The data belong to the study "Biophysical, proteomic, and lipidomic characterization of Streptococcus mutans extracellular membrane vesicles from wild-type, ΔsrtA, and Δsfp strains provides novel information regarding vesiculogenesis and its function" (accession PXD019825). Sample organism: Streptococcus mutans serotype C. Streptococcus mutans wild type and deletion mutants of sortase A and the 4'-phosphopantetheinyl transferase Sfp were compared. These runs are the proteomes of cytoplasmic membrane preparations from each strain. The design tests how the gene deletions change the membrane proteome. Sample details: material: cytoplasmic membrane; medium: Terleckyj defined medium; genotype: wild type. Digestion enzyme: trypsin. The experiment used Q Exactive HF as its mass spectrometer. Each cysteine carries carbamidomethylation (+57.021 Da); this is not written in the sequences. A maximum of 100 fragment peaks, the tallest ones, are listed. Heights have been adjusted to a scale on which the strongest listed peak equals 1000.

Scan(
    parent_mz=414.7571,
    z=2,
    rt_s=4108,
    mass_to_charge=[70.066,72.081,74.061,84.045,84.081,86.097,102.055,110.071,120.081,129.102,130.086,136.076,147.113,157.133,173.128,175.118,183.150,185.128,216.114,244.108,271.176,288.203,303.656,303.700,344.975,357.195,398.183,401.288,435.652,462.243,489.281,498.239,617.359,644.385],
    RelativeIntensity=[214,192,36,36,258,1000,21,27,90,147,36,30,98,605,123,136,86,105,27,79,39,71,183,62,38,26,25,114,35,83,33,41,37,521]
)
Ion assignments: 175.118 [y1], 288.203 [y2], 401.288 [y3], 644.385 [y5], 185.128 [b2], 271.176 [y2-NH3], 157.133 [a2], 216.114 [int(GW-CO)], 244.108 [int(GW)], 86.097 [Imm-L/I]
Possible sequences:
1) AIGWILR: fairly high, 95%
Elemental formula: C40H65N11O8 | Intensity explained: 58% | Cleavages seen: 4 of 6